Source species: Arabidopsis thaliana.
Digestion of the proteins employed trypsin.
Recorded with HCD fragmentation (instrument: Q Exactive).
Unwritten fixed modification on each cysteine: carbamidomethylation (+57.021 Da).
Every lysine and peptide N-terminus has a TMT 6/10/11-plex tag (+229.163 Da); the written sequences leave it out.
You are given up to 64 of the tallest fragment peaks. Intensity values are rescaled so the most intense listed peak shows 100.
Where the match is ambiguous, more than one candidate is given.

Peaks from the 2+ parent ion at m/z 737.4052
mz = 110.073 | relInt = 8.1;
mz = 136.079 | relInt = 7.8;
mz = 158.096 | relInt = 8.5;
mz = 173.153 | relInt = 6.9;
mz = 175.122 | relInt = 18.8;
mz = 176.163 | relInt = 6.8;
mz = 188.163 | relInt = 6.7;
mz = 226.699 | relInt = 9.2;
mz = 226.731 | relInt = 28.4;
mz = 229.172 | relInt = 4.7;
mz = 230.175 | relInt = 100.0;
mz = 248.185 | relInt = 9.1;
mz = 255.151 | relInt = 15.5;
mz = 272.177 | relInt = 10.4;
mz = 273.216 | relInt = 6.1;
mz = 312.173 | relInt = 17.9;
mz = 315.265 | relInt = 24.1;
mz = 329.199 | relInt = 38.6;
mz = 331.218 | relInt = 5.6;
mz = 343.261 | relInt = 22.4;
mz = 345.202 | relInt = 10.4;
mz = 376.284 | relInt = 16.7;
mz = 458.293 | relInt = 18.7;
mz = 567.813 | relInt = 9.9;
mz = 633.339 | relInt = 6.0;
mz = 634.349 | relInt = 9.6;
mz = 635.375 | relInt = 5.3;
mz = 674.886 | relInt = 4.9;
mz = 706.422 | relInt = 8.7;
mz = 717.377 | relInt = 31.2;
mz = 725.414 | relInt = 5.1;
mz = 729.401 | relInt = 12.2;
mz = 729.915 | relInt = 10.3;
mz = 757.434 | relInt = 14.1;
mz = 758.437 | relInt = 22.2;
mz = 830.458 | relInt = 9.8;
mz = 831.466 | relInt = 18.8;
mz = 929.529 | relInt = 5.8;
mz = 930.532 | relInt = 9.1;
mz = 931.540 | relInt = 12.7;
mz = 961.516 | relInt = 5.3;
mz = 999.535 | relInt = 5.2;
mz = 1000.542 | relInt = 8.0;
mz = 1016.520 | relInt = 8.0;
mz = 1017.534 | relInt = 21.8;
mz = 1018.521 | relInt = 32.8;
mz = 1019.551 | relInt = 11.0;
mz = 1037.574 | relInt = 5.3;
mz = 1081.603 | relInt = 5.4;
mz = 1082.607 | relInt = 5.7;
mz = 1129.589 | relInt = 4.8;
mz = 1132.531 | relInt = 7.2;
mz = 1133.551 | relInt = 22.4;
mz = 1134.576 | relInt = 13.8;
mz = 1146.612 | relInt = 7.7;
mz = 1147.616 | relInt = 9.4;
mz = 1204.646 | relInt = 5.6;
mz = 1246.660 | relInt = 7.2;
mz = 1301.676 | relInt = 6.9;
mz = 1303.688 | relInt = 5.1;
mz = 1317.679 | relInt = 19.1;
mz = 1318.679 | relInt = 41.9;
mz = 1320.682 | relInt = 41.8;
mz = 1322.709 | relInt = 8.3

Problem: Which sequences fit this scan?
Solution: IDGSDIVSEGPR [near certain, 99%]

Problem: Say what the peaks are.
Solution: y1 at 175.12, y2 at 272.18, y3 at 329.20, y7 at 757.43, y10 at 1016.52, b1 at 343.26, b2 at 458.29, b5 at 717.38, b6 at 830.46, b7 at 929.53, y1-NH3 at 158.10, y2-NH3 at 255.15, y3-NH3 at 312.17, a1 at 315.27, intact tag at 230.18

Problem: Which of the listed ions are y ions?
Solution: y1, y2, y3, y7 and y10.

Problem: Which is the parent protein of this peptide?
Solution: PGR5-like protein 1A, chloroplastic (PGRL1A, Q8H112), residues 171 to 182; number of other genes with the same peptide: 2.